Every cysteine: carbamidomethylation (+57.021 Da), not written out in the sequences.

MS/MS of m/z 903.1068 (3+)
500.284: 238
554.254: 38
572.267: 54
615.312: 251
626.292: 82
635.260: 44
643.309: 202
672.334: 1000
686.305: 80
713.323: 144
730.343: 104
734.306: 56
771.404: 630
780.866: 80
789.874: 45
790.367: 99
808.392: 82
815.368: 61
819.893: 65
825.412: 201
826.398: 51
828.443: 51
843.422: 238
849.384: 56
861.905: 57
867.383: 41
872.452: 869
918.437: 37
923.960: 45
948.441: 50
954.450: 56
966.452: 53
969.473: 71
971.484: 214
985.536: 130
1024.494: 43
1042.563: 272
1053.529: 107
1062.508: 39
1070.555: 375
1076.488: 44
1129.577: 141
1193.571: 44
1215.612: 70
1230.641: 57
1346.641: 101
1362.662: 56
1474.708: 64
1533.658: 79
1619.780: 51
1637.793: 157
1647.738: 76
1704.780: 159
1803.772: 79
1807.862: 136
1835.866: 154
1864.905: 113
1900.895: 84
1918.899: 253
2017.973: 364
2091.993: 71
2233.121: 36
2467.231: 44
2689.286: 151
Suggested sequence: LENTNASIQVYEDTSGLTVGDPVER (prob. 99%)
Modifications: none
Elemental formula: C114H183N31O45
Monoisotopic mass: 2706.2984 Da
Bonds covered: 16 of 24
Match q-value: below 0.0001
Explained peaks:
- y4, 500.284
- b5-18, 554.254
- b5, 572.267
- y5, 615.312
- b6, 643.309
- y6, 672.334
- b7, 730.343
- y7, 771.404
- b8-18, 825.412
- b8-17, 826.398
- b8, 843.422
- y8, 872.452
- y17-18(2+), 923.960
- b9-17, 954.450
- b9, 971.484
- y9, 985.536
- y19-17(2+), 1024.494
- y10, 1042.563
- b10-17, 1053.529
- b10, 1070.555
- b11-18, 1215.612
- y12, 1230.641
- b12, 1362.662
- y14, 1474.708
- y15-18, 1619.780
- b16-18, 1704.780
- b17, 1835.866
- y17, 1864.905
- b18-18, 1918.899
- b19-18, 2017.973

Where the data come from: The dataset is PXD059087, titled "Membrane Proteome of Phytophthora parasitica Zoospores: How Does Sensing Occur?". Sample origin: Phytophthora nicotianae. The sample: material: zoospore flagella membrane fraction; time: zoospore stage; medium: V8 liquid medium, then 2% water agar for 7 days, zoospores released in water; extract: membrane-enriched (Mem-PER), SDS-PAGE gel band in-gel tryptic digest. The digesting enzyme was trypsin. Recorded on timsTOF Pro.